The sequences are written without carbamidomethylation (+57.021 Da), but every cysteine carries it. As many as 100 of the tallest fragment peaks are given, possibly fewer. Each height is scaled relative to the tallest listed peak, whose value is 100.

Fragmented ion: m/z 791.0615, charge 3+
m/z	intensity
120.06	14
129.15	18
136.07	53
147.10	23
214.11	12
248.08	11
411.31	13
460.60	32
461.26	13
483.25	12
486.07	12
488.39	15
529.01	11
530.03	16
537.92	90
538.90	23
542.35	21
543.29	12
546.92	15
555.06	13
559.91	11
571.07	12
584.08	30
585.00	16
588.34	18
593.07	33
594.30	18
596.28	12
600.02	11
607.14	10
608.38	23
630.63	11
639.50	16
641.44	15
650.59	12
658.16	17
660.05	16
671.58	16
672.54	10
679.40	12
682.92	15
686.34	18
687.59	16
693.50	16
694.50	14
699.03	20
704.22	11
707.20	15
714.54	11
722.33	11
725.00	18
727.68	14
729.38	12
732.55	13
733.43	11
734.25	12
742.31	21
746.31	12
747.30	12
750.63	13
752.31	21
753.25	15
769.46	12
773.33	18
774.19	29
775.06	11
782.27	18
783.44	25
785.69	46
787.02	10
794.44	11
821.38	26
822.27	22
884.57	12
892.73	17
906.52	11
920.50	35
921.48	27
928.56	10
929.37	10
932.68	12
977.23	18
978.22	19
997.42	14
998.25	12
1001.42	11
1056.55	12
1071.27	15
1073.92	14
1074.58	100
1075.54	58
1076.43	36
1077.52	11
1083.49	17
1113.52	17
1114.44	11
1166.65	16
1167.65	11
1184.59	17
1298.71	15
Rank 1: (+27.99)-GQPREPQVYTLPPSREEMTK
Chance of being right: 80%
Close rivals: -
Fragment annotation: 136.07 imm. Y, 147.10 y1, 214.11 b2, 248.08 y2, 411.31 b7 2+, 460.60 b8 2+, 537.92 y9 2+, 542.35 b9 2+, 593.07 b10 2+, 596.28 b5, 746.31 b13 2+, 821.38 b7, 920.50 b8, 932.68 b16 2+, 1056.55 y9-H2O, 1074.58 y9, 1075.54 y9 13C, 1083.49 b9, 1184.59 b10

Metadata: Sample origin: Homo sapiens. Sample details: material: neuron-derived exosomes from blood plasma; extract: L1CAM immunocapture, S-trap tryptic digest. Enzymatic digestion was performed using trypsin. MS2 spectra: HCD, acquired on Orbitrap Fusion. The fragment scans are low resolution (about ±0.5 m/z).